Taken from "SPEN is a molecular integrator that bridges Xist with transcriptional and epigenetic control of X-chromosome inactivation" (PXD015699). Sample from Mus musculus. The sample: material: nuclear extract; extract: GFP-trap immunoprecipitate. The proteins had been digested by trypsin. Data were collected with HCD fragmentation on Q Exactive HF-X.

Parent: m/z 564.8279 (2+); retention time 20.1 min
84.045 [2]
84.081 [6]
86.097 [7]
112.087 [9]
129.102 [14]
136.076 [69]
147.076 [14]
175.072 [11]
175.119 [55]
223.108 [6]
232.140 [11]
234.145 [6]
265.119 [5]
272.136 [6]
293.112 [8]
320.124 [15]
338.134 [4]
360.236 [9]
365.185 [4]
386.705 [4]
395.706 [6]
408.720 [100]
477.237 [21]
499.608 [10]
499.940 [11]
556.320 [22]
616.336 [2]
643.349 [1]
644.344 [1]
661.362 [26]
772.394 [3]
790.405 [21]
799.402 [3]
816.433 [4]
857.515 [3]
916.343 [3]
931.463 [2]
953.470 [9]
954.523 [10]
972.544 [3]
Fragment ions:
175.12 y1 +R
616.34 y5
857.52 y7 +KI
972.54 y8 +D
272.14 b2 +RD
954.52 b8
556.32 precursor-NH3²⁺
84.08 Imm-K-NH3
86.10 Imm-L/I
112.09 Imm-R-NH3
Match: RDKIIVNDR (0.80); alternatively RDQKEALLR (0.15)
Neutral mass: 1127.641 Da